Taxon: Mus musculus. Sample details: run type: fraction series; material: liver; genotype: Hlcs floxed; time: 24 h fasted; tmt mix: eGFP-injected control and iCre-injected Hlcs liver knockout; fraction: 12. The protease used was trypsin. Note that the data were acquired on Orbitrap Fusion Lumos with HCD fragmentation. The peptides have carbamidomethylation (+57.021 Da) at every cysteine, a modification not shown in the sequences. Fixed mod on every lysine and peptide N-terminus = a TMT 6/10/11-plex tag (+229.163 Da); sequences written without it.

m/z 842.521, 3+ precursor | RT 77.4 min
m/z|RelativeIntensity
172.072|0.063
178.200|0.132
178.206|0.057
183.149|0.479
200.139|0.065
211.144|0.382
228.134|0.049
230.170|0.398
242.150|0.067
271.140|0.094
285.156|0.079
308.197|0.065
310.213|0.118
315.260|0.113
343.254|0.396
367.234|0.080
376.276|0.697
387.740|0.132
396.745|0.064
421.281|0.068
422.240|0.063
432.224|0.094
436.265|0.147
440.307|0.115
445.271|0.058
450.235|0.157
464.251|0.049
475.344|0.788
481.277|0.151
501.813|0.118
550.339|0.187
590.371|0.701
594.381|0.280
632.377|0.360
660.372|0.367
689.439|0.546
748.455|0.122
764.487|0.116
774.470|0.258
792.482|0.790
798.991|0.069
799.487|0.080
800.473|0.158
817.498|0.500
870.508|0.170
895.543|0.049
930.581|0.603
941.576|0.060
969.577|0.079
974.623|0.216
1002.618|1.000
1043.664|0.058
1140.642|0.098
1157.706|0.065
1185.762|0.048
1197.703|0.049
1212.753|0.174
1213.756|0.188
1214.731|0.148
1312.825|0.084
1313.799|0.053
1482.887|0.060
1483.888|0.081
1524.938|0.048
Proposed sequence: LPPGPTPLPIVGNILQVDVK (99%)
Monoisotopic mass: 2524.5398 Da
Explained intensity: 80%
Source protein: Cytochrome P450 2C70 (Cyp2c70, Q91W64)
Location: 29-48
Species: Mus musculus
Order taken from the database: P3-G4, P5-T6, P7-L8, P9-I10
Explained peaks: 376.276 -> y1 | 475.344 -> y2 | 590.371 -> y3 | 689.439 -> y4 | 817.498 -> y5 | 930.581 -> y6 | 1043.664 -> y7 | 1157.706 -> y8 | 1214.731 -> y9 | 1313.799 -> y10 | 343.254 -> b1 | 440.307 -> b2 | 594.381 -> b4 | 792.482 -> b6 | 1002.618 -> b8 | 1212.753 -> b10 | 1482.887 -> b13 | 799.487 -> y5-H2O | 800.473 -> y5-NH3 | 1197.703 -> y9-NH3 | 774.470 -> b6-H2O | 315.260 -> a1 | 764.487 -> a6 | 974.623 -> a8 | 172.072 -> internal GN | 183.149 -> internal PL-CO | 200.139 -> internal NI-CO | 211.144 -> internal PL | 228.134 -> internal NI | 242.150 -> internal LQ | 271.140 -> internal VGN | 285.156 -> internal GNI | 308.197 -> internal PLP | 310.213 -> internal PIV | 367.234 -> internal PIVG | 421.281 -> internal PLPI | 450.235 -> internal PPGPT | 481.277 -> internal PIVGN | 230.170 -> tag ion | 1213.756 -> b10 isotope | 1483.888 -> b13 isotope